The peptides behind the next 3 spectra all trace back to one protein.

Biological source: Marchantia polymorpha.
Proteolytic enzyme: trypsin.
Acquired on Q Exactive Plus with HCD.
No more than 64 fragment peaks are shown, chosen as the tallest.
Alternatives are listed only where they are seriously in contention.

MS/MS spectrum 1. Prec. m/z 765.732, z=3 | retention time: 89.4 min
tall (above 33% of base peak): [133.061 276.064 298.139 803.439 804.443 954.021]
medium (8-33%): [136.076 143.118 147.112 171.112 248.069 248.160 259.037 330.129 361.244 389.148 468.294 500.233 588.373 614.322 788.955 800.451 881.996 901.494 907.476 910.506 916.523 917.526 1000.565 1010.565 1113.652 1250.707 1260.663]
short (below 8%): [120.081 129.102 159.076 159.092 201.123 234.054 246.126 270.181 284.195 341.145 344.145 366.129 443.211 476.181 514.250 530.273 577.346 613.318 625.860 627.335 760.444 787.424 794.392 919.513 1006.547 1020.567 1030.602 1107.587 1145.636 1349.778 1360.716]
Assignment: DC[Carbamidomethyl]ISGWGGIVHIVTPDQVITK 99%
Peak labels: y1-H2O = 129.10, y1 = 147.11, imm W = 159.09, internal IS = 201.12, a2 = 248.07, y2 = 248.16, b2 = 276.06, internal PDQ = 341.15, y3 = 361.24, b3 = 389.15, b4 = 476.18, y5 = 588.37, y11^2+ = 625.86, y14^2+ = 760.44, y15^2+ = 788.96, y7 = 800.45, y16^2+ = 882.00, y8 = 901.49, y17^2+ = 910.51, y18^2+ = 954.02, y9 = 1000.57, y19^2+ = 1010.57, y10 = 1113.65, y11 = 1250.71, y12 = 1349.78
Probable co-eluting peptide: AVVDDILPPSFLSR (2+), giving b2 = 171.11, b3 = 270.18, b5 = 500.23, b6 = 613.32, y7 = 803.44, y8 = 916.52

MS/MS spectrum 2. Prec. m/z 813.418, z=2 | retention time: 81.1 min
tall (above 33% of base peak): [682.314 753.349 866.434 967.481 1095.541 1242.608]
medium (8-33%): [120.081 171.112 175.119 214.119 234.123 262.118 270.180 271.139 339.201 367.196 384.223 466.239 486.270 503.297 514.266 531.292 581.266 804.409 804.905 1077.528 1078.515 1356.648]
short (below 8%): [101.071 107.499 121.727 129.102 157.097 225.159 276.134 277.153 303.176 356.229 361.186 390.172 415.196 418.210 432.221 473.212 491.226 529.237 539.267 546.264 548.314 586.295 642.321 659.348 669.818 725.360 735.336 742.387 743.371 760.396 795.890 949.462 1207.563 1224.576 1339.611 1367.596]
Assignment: LGVNFQTIATDYQR 99%
Peak labels: imm Q = 101.07, imm F = 120.08, internal GV-CO = 129.10, internal GV = 157.10, b2 = 171.11, y1 = 175.12, internal VN = 214.12, internal NF-CO = 234.12, internal NF = 262.12, b3 = 270.18, internal GVN = 271.14, internal FQ = 276.13, y2 = 303.18, a4 = 356.23, internal VNF = 361.19, b4-NH3 = 367.20, b4 = 384.22, internal GVNF = 418.21, y3 = 466.24, internal NFQT = 491.23, a5 = 503.30, b5-NH3 = 514.27, b5 = 531.29, y9-H2O^2+ = 539.27, y4 = 581.27, b6-NH3 = 642.32, b6 = 659.35, y11-H2O^2+ = 669.82, y5 = 682.31, y6-H2O = 735.34, b7-H2O = 742.39, b7-NH3 = 743.37, y6 = 753.35, b7 = 760.40, prec-H2O^2+ = 804.41, prec-NH3^2+ = 804.91, y7 = 866.43, y8-H2O = 949.46, y8 = 967.48, y9-H2O = 1077.53, y9-NH3 = 1078.52, y9 = 1095.54, y10 = 1242.61, y11-NH3 = 1339.61, y11 = 1356.65

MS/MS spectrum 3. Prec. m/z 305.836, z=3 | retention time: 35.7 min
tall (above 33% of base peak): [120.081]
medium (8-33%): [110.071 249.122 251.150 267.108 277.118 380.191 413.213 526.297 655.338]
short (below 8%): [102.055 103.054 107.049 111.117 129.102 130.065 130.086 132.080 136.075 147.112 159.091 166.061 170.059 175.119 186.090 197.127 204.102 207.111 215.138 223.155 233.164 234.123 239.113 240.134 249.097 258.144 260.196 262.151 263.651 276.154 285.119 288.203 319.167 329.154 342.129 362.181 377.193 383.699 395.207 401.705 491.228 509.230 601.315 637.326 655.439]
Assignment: IFEIHEK 99%
Peak labels: imm E = 102.06, imm H = 110.07, imm F = 120.08, y1-H2O = 129.10, y1-NH3 = 130.09, y1 = 147.11, y3^2+ = 207.11, internal IH-CO = 223.16, a2 = 233.16, internal HE-CO = 239.11, internal HE-H2O = 249.10, internal FE-CO = 249.12, internal IH = 251.15, y2-H2O = 258.14, y4^2+ = 263.65, internal HE = 267.11, y2 = 276.15, internal FE = 277.12, y5-H2O^2+ = 319.17, internal EIH-H2O = 362.18, internal EIH = 380.19, y6^2+ = 401.71, y3 = 413.21, internal EIHE = 509.23, y4 = 526.30, y5-H2O = 637.33, y5 = 655.34

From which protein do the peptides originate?
Proteasome subunit beta (AXG93_3873s1110, A0A176VJG1).

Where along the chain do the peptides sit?
LGVNFQTIATDYQR (28-41), IFEIHEK (42-48), DCISGWGGIVHIVTPDQVITK (177-197).

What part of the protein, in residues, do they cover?
That is 42 of 204 residues, so 21%.